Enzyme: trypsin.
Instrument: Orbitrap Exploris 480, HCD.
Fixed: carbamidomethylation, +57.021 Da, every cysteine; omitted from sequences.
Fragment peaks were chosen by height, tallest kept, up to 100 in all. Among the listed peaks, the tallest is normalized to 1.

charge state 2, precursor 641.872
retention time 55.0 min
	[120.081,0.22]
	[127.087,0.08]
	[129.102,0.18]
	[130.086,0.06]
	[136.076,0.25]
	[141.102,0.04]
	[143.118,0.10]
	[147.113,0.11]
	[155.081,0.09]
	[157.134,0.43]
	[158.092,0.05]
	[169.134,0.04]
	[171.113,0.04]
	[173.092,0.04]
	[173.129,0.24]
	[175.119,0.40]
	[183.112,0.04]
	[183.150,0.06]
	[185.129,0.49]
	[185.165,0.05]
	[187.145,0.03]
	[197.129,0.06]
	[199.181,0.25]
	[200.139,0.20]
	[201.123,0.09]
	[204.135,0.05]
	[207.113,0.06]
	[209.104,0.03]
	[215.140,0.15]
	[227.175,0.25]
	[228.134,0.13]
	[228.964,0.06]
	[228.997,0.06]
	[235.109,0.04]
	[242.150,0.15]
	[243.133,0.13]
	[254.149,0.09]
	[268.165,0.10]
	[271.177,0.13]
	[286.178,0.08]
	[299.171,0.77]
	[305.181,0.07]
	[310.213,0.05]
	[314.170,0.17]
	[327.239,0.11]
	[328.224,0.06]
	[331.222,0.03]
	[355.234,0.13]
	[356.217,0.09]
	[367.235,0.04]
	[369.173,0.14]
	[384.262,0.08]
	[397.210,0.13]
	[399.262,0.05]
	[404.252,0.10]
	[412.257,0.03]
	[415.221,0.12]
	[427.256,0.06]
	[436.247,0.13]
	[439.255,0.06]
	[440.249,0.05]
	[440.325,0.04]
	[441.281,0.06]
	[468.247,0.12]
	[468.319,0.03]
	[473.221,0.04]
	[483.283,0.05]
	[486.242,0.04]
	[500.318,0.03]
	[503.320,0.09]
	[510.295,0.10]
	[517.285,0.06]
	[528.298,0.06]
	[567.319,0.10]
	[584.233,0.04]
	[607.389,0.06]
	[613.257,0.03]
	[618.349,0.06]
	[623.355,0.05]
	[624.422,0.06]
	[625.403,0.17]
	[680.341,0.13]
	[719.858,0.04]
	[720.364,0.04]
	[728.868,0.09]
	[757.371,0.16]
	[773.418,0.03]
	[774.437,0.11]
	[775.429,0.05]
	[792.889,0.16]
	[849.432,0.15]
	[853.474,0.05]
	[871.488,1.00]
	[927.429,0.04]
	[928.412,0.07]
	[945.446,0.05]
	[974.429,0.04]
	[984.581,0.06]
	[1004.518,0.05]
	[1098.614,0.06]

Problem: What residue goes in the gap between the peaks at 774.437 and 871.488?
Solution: Here the gap is 97.051, a match for proline (P) with its residue mass of 97.053.

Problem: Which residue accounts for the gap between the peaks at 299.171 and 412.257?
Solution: Gap: 113.086 | Match: leucine or isoleucine (L/I) | Residue mass: 113.084

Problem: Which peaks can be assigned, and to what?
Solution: y1-H2O at 129.10; y1-NH3 at 130.09; y1 at 147.11; a2 at 157.13; b2 at 185.13; y2-H2O at 200.14; y2-NH3 at 201.12; internal-PGV at 254.15; internal-LPG at 268.17; a3 at 271.18; internal-VVS at 286.18; b3 at 299.17; y3 at 305.18; internal-VDV at 314.17; internal-LPGV at 367.24; a4 at 384.26; y4 at 404.25; b4 at 412.26; y9(2+) at 436.25; internal-PGVDV at 468.25; y5 at 503.32; internal-PGVDVV at 567.32; y6 at 618.35; y8 at 774.44; y9-H2O at 853.47; y9 at 871.49; y10 at 984.58; y11 at 1098.61

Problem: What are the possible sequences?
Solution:
1) ALNLPGVDVVSAK (99%)

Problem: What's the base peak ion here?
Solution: The peak at m/z 871.488 is the ion y9, which here means the last 9 residues (PGVDVVSAK), charge 1+.

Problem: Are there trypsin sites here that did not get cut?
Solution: No site was missed.

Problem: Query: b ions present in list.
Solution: b2, b3 and b4.